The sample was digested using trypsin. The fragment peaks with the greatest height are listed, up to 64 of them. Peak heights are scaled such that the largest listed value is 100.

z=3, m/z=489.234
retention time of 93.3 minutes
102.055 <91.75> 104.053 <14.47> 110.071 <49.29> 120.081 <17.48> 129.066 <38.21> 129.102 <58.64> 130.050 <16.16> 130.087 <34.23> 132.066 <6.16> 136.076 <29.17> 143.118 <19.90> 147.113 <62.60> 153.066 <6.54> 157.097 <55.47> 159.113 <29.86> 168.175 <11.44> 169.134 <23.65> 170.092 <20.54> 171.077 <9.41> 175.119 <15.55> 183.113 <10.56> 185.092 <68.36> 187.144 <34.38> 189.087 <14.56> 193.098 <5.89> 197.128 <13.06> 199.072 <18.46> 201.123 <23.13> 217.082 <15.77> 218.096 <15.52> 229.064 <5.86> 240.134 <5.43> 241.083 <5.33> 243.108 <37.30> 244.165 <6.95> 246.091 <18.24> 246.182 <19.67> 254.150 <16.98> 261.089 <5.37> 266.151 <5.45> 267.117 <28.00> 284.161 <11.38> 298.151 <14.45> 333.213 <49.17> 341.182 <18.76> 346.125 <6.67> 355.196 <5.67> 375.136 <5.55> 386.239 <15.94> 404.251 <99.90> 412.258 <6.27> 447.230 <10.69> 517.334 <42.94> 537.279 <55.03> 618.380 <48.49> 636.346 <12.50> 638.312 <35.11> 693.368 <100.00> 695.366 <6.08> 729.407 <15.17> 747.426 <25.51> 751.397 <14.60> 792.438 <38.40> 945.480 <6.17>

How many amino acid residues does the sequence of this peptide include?
14 amino acid residues.

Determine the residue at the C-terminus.
Lysine (K)

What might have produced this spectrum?
GANMESEETIASVK
Estimated confidence: 99%

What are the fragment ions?
404.251 → y4
102.055 → immonium E
147.113 → y1
129.102 → y1-H2O
333.213 → y3
618.380 → y6
517.334 → y5
129.066 → b2
243.108 → b3
130.087 → y1-NH3
747.426 → y7
246.182 → y2
386.239 → y4-H2O
729.407 → y7-H2O
104.053 → immonium M
346.125 → internal ESE
945.480 → y9-H2O
375.136 → internal NME

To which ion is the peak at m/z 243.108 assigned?
The annotation at m/z 243.108 is b3, which stands for the first 3 residues (GAN), charge 1+.

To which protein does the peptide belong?
L-glutamate gamma-semialdehyde dehydrogenase (F7218_02085, A0A7K1NZN3, Helicobacter pylori), residues 289 to 302; the same sequence is also encoded elsewhere (other genes: 25).